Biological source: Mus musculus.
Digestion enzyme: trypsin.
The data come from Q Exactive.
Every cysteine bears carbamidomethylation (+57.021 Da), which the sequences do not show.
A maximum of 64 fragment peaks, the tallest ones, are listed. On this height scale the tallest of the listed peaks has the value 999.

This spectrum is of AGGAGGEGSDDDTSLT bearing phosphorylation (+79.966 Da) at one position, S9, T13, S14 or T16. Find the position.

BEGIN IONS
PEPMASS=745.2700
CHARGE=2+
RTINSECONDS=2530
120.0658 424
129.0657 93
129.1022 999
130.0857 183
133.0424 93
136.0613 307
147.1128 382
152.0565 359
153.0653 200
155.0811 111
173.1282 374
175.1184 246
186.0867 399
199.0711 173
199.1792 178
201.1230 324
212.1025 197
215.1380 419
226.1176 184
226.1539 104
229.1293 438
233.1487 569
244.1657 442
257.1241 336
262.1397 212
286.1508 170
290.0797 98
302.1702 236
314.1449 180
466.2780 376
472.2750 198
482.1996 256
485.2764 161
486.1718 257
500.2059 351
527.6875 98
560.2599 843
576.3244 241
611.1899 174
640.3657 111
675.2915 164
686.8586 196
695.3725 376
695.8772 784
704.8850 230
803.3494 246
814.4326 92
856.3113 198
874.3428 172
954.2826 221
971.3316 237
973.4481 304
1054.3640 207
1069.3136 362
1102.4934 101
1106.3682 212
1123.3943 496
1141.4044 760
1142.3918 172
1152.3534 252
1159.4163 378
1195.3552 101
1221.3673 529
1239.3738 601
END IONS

The location is S9: AGGAGGEGS(+79.97)DDDTSLT. The site that agrees with b11 at 954.2826 and b12 at 1069.3136 is S9 and not T13. It is S9, and not S14, that fits b11 at 954.2826 and b12 at 1069.3136. The evidence from y1 at 120.0658, y2 at 233.1487 and b12 at 1069.3136 fits S9 and not T16.

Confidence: 99%
Annotated peaks: y1 120.0658; y2 233.1487; b2 129.0657; b3 186.0867; b4 257.1241; b5 314.1449; b7 500.2059; b11 954.2826; b12 1069.3136; y2-18 215.1380; y3-18 302.1702; b7-18 482.1996; b11-98 856.3113; b12-98 971.3316; b13-18 1152.3534; b14-98 1159.4163; b14-18 1239.3738; a4 229.1293; a5 286.1508